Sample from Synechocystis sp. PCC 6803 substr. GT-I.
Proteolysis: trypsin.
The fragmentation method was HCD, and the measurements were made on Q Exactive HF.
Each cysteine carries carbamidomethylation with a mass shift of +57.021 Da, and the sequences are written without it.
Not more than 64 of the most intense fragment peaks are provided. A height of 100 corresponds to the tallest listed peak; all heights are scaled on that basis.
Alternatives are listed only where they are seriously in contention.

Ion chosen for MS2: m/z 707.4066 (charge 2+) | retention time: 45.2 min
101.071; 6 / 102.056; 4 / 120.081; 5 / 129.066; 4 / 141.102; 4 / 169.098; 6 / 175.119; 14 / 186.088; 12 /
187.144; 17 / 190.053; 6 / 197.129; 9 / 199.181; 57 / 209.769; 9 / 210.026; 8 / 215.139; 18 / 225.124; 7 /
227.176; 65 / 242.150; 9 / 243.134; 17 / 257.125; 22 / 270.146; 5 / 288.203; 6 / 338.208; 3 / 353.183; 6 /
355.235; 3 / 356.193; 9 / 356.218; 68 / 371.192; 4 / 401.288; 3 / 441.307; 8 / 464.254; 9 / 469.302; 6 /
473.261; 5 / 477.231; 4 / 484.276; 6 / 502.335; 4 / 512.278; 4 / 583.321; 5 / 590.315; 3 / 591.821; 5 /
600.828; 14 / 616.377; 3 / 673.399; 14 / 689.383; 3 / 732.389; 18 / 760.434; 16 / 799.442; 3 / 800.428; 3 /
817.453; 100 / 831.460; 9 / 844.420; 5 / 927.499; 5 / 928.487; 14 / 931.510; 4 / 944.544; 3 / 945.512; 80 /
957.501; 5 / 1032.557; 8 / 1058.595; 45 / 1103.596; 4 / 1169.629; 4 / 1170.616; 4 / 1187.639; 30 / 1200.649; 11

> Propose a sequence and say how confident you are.
1) LLEIQGSGNTLLR | very high, 99%

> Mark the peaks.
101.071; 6 Q immonium / 102.056; 4 E immonium / 120.081; 5 ? / 129.066; 4 ? / 141.102; 4 ? / 169.098; 6 ? / 175.119; 14 y1 / 186.088; 12 internal QG /
187.144; 17 internal TL-CO / 190.053; 6 ? / 197.129; 9 internal TL-H2O / 199.181; 57 a2 / 209.769; 9 ? / 210.026; 8 ? / 215.139; 18 internal TL / 225.124; 7 internal LE-H2O /
227.176; 65 b2 / 242.150; 9 internal IQ / 243.134; 17 internal LE / 257.125; 22 ? / 270.146; 5 ? / 288.203; 6 y2 / 338.208; 3 b3-H2O / 353.183; 6 internal EIQ-H2O /
355.235; 3 ? / 356.193; 9 ? / 356.218; 68 b3 / 371.192; 4 internal EIQ / 401.288; 3 y3 / 441.307; 8 a4 / 464.254; 9 y9-H2O++ / 469.302; 6 b4 /
473.261; 5 y9++ / 477.231; 4 ? / 484.276; 6 internal LEIQ / 502.335; 4 y4 / 512.278; 4 ? / 583.321; 5 ? / 590.315; 3 ? / 591.821; 5 ? /
600.828; 14 ? / 616.377; 3 y5 / 673.399; 14 y6 / 689.383; 3 ? / 732.389; 18 ? / 760.434; 16 y7 / 799.442; 3 y8-H2O / 800.428; 3 y8-NH3 /
817.453; 100 y8 / 831.460; 9 ? / 844.420; 5 ? / 927.499; 5 y9-H2O / 928.487; 14 y9-NH3 / 931.510; 4 ? / 944.544; 3 ? / 945.512; 80 y9 /
957.501; 5 ? / 1032.557; 8 ? / 1058.595; 45 y10 / 1103.596; 4 ? / 1169.629; 4 y11-H2O / 1170.616; 4 y11-NH3 / 1187.639; 30 y11 / 1200.649; 11 ?